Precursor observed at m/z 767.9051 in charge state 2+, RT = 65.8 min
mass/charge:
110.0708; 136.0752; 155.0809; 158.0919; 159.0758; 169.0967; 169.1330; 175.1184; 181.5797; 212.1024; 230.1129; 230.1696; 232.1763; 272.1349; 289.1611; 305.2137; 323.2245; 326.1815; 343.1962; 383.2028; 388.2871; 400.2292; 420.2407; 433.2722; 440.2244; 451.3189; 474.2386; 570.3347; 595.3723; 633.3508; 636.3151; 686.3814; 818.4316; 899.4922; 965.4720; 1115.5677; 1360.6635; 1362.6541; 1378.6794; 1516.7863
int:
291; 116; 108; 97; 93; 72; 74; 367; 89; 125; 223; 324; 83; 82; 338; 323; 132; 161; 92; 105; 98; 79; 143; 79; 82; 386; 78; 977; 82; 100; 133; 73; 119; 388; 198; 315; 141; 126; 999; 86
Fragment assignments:
175.1184	y1+
400.2292	y4+
570.3347	y6+
899.4922	y9+
1115.5677	y11+
420.2407	b1+
636.3151	b3+
965.4720	b6+
158.0919	y1-NH3+
326.1815	y3-NH3+
383.2028	y4-NH3+
440.2244	y5-NH3+
212.1024	int. GGP
305.2137	cleaved tag
Rank 1: (tmtpro)-DTDTLDLGGPAR (0.90)
Modified residues: a TMTpro tag on the N-terminus; Elemental formula: C58[13C]7H108N16[15N]2O24; Matched intensity: 44%; Bonds covered: 5 of 11

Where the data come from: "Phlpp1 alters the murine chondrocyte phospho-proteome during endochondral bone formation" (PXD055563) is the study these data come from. This sample is of Mus musculus origin. Recorded for this sample: material: chondrocytes; extract: total protein (unenriched); fraction: 02. The proteins had been digested by trypsin. Spectra from Orbitrap Fusion Lumos.